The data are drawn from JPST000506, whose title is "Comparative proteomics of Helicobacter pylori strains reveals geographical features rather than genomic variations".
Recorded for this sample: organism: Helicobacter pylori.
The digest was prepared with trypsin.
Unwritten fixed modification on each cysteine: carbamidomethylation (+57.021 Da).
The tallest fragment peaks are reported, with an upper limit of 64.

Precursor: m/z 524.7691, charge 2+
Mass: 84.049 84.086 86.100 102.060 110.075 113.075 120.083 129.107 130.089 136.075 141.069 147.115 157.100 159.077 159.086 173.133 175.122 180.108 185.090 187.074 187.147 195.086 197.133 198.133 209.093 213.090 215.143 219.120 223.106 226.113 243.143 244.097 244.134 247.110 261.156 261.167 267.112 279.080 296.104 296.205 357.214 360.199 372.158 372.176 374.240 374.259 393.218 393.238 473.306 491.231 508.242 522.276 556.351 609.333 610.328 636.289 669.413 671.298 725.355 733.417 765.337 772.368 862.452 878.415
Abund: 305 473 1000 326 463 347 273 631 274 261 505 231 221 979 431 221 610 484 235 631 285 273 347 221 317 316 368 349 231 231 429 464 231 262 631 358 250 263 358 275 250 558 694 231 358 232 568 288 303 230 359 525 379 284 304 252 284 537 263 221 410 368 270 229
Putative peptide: DAEIM[Oxidation]VLNK - 99%
Modifications: oxidation on M5
Formula: C44H77N11O16S
Bonds covered: 6 of 8
Precursor neutral mass: 1047.524 Da
Residues whose order the peaks leave open: D1-A2, I4-M5
Fragment annotation: 147.115 (y1) | 159.077 (a2) | 187.074 (b2) | 243.143 (y2-H2O) | 261.156 (y2) | 357.214 (y3-NH3) | 374.240 (y3) | 473.306 (y4) | 733.417 (y6)